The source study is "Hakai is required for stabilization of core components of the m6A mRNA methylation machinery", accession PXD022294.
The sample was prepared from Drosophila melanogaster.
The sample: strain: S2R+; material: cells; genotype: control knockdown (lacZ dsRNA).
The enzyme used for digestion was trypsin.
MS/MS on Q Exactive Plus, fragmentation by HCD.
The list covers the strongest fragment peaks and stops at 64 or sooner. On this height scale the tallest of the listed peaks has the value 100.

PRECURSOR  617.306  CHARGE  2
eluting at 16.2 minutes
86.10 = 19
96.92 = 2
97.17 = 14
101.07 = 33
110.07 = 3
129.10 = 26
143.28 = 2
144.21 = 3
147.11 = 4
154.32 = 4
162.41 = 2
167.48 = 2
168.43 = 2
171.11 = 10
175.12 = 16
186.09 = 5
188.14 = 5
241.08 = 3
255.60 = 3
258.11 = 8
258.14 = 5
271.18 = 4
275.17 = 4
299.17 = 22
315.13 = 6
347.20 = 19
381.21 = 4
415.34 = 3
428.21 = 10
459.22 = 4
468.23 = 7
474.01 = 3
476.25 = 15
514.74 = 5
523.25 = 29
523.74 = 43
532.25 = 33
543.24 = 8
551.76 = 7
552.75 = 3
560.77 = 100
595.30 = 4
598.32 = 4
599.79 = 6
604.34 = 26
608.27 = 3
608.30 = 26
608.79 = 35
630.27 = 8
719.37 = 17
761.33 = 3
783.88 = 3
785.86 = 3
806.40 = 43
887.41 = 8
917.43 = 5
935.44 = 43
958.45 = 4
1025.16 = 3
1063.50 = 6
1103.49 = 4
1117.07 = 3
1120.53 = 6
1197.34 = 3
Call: LGQESDKEATR
Reliability: almost certain
Close rivals: none
Theoretical neutral mass: 1232.5997 Da
Share of listed intensity explained: 82%
Bonds covered: 10 of 10
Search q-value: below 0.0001
From protein: Membrane-associated protein Hem (Hem, P55162)
Location: 1065-1075
Organism: Drosophila melanogaster
Residues the ladder does not order: none
Interpreted peaks: 86.10 Imm-L/I | 101.07 Imm-Q | 171.11 b2 | 175.12 y1 | 186.09 internal GQ | 258.11 internal QE | 258.14 internal KE | 271.18 a3 | 299.17 b3 | 315.13 internal GQE | 347.20 y3 | 428.21 b4 | 459.22 y4-NH3 | 468.23 y8^2 | 476.25 y4 | 523.25 y9-H2O^2 | 523.74 y9-NH3^2 | 532.25 y9^2 | 551.76 y10-H2O^2 | 560.77 y10^2 | 604.34 y5 | 608.30 p-H2O^2 | 608.79 p-NH3^2 | 630.27 b6 | 719.37 y6 | 806.40 y7 | 887.41 b8 | 917.43 y8-H2O | 935.44 y8 | 958.45 b9 | 1063.50 y9 | 1103.49 y10-NH3 | 1120.53 y10